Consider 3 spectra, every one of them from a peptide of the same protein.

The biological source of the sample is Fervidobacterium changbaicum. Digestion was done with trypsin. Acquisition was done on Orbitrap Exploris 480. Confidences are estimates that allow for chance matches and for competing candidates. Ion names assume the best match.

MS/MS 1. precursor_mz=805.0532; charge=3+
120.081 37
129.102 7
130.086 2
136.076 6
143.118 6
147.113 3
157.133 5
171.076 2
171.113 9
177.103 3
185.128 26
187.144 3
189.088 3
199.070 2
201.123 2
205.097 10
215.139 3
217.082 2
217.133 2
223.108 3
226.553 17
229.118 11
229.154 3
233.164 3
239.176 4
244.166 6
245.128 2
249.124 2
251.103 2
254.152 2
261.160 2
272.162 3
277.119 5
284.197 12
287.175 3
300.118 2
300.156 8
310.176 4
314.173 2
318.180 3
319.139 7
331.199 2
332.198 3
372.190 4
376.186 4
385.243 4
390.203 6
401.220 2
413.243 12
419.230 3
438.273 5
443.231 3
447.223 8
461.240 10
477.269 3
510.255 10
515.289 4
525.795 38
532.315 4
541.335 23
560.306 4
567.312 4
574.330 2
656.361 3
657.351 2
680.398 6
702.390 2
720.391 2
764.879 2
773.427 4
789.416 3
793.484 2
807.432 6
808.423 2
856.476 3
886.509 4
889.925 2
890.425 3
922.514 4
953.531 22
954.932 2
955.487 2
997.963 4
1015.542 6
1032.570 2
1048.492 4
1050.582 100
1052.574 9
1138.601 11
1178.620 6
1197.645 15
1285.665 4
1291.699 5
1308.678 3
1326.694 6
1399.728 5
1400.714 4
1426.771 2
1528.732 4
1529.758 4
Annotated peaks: y1 147.113, y2 310.176, y3 438.273, y4 567.312, y5 680.398, y6 793.484, y7 922.514, y9 1138.601, y10 1285.665, y11 1399.728, y12 1528.732, y12(2+) 764.879, y14(2+) 889.925, y16(2+) 997.963, y17(2+) 1048.492, b2 205.097, b3 318.180, b4 419.230, y1-18 129.102, y1-17 130.086, b4-18 401.220, a2 177.103, imm. F 120.081, imm. Y 136.076, y14(2+) iso1 890.425
Interpretation: FGITSESYENFSEEILEKYK [99%]
Likely interfering peptide: IAVEFPPSIDPLSPK/2 at m/z 805.45, with b2 185.128, y2 244.166, b3 284.197, y3 331.199, b4 413.243, y5 541.335, b5 560.306, y6 656.361, y8 856.476, y9 953.531, y10 1050.582, y11 1197.645, y12 1326.694

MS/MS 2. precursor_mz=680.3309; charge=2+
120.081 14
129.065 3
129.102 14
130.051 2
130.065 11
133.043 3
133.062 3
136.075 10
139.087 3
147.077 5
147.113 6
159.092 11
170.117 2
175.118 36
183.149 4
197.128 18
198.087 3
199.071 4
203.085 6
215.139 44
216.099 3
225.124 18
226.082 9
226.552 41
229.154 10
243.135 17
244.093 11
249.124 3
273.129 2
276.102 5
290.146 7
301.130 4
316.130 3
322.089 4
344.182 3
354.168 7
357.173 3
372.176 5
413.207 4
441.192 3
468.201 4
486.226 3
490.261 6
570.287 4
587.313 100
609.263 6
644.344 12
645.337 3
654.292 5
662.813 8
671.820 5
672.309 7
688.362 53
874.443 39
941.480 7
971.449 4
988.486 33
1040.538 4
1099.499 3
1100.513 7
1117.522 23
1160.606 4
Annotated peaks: y1 175.118, y2 290.146, y4 490.261, y5 587.313, y6 688.362, y7 874.443, y8 988.486, y9 1117.522, b2 243.135, b3 372.176, b4 486.226, b8 971.449, y5-17 570.287, y9-17 1100.513, b2-18 225.124, b3-18 354.168, b5-18 654.292, a2 215.139, a3 344.182, precursor-17(2+) 671.820, internal-EN-28 216.099, internal-EN-18 226.082, internal-EN 244.093, internal-NW 301.130, imm. W 159.092
Interpretation: ELENWTPTVDR [99%]

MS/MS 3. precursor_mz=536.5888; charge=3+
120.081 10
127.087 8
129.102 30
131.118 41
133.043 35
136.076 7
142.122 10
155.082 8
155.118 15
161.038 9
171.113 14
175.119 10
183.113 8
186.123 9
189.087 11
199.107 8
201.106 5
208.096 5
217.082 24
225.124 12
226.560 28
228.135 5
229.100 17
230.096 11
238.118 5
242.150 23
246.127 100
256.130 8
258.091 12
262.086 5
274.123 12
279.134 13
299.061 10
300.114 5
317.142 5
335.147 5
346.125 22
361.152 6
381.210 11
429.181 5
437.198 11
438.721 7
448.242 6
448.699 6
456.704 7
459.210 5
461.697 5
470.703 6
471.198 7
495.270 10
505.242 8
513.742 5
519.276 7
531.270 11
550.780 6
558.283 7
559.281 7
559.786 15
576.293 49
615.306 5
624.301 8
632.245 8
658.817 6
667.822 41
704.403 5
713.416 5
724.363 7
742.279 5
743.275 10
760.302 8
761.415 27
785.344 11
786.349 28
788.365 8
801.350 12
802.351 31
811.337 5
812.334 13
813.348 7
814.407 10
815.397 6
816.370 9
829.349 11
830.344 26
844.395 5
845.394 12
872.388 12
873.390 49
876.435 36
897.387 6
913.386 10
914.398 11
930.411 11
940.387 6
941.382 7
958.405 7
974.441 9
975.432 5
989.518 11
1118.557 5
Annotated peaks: y1 175.119, y2 335.147, y3 448.242, y4 519.276, y5 576.293, y7 761.415, y7(2+) 381.210, y8 876.435, y8(2+) 438.721, y9 989.518, y9(2+) 495.270, y10 1118.557, y10(2+) 559.786, y11(2+) 624.301, y12(2+) 667.822, y13(2+) 724.363, b2 274.123, b3 361.152, y10-18(2+) 550.780, y11-18(2+) 615.306, y12-18(2+) 658.817, b7-18 829.349, a1 133.043, a2 246.127, internal-GAL 242.150, internal-SEE 346.125, internal-LSEE 459.210
Interpretation: C[+57.0215]LSEEIDGKGALC[+57.0215]R [99%]

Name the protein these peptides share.
Reverse gyrase (rgy, A0ABX5QV74).

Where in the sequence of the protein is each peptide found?
CLSEEIDGKGALCR (34-47), FGITSESYENFSEEILEKYK (353-372), ELENWTPTVDR (439-449).

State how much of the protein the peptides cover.
The coverage comes to 45 of 1140 residues, or 4%.